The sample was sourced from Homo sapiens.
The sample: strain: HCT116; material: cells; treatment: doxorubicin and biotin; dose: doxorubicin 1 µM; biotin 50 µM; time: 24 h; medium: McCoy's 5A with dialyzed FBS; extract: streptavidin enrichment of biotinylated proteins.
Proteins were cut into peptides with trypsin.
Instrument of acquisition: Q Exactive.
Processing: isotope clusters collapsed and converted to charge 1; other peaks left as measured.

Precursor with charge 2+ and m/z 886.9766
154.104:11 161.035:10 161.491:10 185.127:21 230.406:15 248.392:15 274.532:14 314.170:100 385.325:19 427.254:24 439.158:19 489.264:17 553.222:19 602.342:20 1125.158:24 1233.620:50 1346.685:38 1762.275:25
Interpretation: IEAILLQM(ox)EEVAIER
Confidence: 60%
Matched peaks: 314.170 is b3, 1233.620 is y10, 1346.685 is y11, 427.254 is b4, 185.127 is int AI